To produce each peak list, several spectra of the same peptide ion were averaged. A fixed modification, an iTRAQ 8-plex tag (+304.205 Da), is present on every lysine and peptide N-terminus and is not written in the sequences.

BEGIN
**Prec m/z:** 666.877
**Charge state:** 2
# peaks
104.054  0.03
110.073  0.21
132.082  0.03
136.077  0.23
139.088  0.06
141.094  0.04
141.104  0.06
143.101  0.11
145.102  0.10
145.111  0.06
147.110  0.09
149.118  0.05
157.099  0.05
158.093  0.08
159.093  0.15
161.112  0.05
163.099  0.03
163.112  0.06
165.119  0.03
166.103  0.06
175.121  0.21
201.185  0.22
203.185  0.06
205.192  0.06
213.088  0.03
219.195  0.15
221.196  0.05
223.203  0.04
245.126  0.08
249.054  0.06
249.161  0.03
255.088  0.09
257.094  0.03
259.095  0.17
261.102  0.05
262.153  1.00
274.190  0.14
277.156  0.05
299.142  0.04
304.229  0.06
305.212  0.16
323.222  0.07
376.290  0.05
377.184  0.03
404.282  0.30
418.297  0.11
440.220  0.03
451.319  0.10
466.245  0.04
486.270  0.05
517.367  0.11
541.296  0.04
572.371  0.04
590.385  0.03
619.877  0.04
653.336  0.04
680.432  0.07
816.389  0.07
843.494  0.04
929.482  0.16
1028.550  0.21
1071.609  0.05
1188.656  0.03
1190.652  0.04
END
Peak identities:
136.077 → imm. Y
158.093 → y1-17
175.121 → y1
245.126 → y2-17
249.161 → int LY-28
262.153 → y2
277.156 → int LY
305.212 → whole tag
376.290 → a1
377.184 → y3
404.282 → b1
440.220 → int LYY
517.367 → b2
653.336 → y5
680.432 → b3
816.389 → y6
843.494 → b4
929.482 → y7
1071.609 → b6
What it could be: {"VLYYIDSR": 0.99}
PTMs: only the fixed ones; Theoretical neutral mass: 1331.7392 Da; Backbone bonds with an ion: 7 of 7; Species: Escherichia coli; Order not fixed by the main ion series: none

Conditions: Sample origin: Escherichia coli. Tandem mass spectra were obtained by HCD.